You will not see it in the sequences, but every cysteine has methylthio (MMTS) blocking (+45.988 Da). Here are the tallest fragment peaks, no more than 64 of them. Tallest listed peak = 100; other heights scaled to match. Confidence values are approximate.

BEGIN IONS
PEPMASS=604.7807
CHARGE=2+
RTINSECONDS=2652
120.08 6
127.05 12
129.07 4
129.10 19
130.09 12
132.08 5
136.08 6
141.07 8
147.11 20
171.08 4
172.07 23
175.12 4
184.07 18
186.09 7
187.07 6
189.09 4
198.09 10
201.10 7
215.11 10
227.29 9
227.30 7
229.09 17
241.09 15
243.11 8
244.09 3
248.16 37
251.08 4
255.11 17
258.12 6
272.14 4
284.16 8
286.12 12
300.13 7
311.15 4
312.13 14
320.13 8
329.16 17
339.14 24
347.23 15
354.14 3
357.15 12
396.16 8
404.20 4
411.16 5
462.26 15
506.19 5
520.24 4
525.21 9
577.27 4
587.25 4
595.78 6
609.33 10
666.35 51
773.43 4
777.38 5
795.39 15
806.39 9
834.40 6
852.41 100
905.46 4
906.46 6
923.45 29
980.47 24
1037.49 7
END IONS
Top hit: GGGGGAGEGFDVTK
Conf.: high, 99%
Calculated mass: 1207.5469 Da | Precursor error: -0.1 ppm | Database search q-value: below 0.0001
Ion assignments:
- 852.41: y8
- 666.35: y6
- 248.16: y2
- 923.45: y9
- 980.47: y10
- 339.14: b6-H2O
- 172.07: b3
- 147.11: y1
- 129.10: y1-H2O
- 229.09: b4
- 329.16: a6
- 795.39: y7
- 462.26: y4
- 347.23: y3
- 357.15: b6
- 286.12: b5
- 130.09: y1-NH3
- 609.33: y5
- 525.21: b8-H2O
- 320.13: internal GFD
- 243.11: internal GGGA
- 396.16: b7-H2O
- 201.10: a4
- 1037.49: y11
- 186.09: internal GGA
- 258.12: a5
- 187.07: internal GE
- 834.40: y8-H2O
- 120.08: imm F
- 595.78: precursor-H2O²⁺
- 777.38: y7-H2O
- 129.07: internal GA
- 244.09: internal GEG

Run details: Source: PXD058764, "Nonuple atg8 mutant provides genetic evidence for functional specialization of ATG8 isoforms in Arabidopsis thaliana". The analysed material came from Arabidopsis thaliana. The proteins underwent trypsin digestion. Data were collected with HCD fragmentation on Orbitrap Exploris 480.